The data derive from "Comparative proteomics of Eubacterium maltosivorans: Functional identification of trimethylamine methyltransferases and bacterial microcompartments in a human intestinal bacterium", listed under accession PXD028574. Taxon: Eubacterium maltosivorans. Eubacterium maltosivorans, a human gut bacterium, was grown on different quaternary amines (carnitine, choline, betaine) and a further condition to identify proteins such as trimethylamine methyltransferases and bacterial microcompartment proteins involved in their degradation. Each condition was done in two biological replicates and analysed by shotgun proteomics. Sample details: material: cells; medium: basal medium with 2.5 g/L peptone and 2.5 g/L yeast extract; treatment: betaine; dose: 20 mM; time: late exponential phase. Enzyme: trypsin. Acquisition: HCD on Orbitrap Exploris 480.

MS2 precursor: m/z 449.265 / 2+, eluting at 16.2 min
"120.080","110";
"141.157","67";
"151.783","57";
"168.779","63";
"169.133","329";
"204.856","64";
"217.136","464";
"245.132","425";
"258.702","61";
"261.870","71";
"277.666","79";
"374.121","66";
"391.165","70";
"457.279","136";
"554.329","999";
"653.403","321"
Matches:
* LMVPPNVK (probable)
Monoisotopic mass: 896.5154 Da; Share of listed intensity explained: 72%; Backbone bonds with an ion: 3 of 7; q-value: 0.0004; Protein match: V-type ATP synthase alpha chain (atpA, A0A4P9C5I3); Position in protein: 155-162; Organism: Eubacterium maltosivorans; Observed mass: 896.515 Da; Stretches of unproven order: L1-M2, P5-K8
Fragment ions:
- y5, 554.33
- a2, 217.14
- b2, 245.13
- y6, 653.40
- y4, 457.28
- y5++, 277.67